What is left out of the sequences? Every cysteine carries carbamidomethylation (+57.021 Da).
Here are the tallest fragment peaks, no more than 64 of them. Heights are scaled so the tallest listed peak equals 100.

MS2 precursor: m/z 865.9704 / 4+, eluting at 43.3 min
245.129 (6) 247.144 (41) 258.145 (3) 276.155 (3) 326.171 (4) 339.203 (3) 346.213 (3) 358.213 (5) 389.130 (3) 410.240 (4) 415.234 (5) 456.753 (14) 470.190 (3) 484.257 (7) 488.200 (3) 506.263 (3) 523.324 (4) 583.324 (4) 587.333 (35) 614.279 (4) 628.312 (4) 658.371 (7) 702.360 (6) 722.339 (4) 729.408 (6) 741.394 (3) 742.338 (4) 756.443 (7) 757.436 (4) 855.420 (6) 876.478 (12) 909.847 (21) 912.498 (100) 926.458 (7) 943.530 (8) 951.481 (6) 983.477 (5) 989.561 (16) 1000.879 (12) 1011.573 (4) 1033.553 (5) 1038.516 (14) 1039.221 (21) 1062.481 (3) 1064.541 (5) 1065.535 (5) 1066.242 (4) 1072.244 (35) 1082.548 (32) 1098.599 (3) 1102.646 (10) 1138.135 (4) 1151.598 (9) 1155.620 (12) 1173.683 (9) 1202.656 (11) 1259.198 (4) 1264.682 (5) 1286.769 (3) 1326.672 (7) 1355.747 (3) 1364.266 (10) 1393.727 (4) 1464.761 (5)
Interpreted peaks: 247.14 b2 | 1072.24 y30 3+ | 1039.22 y29 3+ | 909.85 y25 3+ | 1038.52 y9 | 1000.88 y28 3+ | 1202.66 y22 2+ | 1364.27 y25 2+ | 1151.60 y10 | 943.53 y26 3+ | 926.46 b9-H2O | 951.48 y8 | 1464.76 y13 | 1264.68 y11 | 1259.20 y23 2+ | 1138.14 y21 2+ | 722.34 y6 | 1393.73 y12 | 276.16 y2 | 506.26 y4 | 258.15 y2-H2O | 389.13 int. DGDT | 1355.75 y25-NH3 2+ | 346.21 b3
Suggested sequence: FVVDGDTPLIENGKVVSIIAELLSTKTDMVEK (confidence 0.99)
Formula: C154H258N36O51S; Precursor error: +3.0 ppm; Bond coverage: 17 of 31; Protein match: Unconventional myosin-Id (MYO1D, O94832); Organism: Homo sapiens; Order not fixed by the main ion series: F1-V2, G5-D6, P8-L9, N12-I19, T25-K26, T27-D28, M29-V30, E31-K32

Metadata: Source species: Homo sapiens. The sample: strain: HEK293T; material: cells; treatment: MAGED2 wild type bait; genotype: MAGED2 wild type. Digestion of the proteins employed trypsin. How were the ions fragmented? By HCD.